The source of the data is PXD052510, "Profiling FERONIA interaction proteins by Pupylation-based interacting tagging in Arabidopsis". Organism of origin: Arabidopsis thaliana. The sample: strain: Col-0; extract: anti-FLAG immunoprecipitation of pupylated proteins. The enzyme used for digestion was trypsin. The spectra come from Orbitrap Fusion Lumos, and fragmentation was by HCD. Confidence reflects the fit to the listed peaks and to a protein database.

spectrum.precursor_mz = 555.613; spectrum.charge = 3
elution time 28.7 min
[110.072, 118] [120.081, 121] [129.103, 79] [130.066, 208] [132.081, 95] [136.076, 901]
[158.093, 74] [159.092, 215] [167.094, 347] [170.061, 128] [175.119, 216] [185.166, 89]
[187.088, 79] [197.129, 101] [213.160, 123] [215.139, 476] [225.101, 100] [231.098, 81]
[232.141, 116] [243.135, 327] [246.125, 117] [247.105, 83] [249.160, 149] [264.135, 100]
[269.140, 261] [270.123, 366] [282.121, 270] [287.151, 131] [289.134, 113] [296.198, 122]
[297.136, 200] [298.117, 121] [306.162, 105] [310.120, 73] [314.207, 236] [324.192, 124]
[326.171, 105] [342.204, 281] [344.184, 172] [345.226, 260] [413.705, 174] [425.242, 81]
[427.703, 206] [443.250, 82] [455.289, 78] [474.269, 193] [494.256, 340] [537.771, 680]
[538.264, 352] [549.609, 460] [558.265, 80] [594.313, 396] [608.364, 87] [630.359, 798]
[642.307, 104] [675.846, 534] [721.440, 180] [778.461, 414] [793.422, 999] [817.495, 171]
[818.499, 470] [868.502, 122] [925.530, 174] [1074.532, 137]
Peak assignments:
* 175.119 = y1
* 232.141 = y2
* 345.226 = y3
* 474.269 = y4
* 630.359 = y6
* 793.422 = y7
* 494.256 = y8 2+
* 1074.532 = y9
* 537.771 = y9 2+
* 594.313 = y10 2+
* 675.846 = y11 2+
* 158.093 = y1-NH3
* 297.136 = b2-H2O
* 298.117 = b2-NH3
* 427.703 = b6-H2O 2+
* 287.151 = a2
* 549.609 = parent-H2O 3+
* 215.139 = internal EL-CO
* 243.135 = internal EL
* 282.121 = internal SH[Carbamidomethyl]
* 324.192 = internal VEL-H2O
* 342.204 = internal VEL
* 558.265 = internal YLSH[Carbamidomethyl]
* 110.072 = imm. H
* 136.076 = imm. Y
* 159.092 = imm. W
Proposed sequence: QWYLSH[Carbamidomethyl]YGVELGR - 0.90
Elemental formula: C77H109N21O21; Bonds covered: 10 of 12; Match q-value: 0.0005; Source protein: Small ribosomal subunit protein eS8z (RPS8A, Q93VG5); Residues: 112-124; Taxon: Arabidopsis thaliana; Order not shown by the fragments: Q1-W2, G8-V9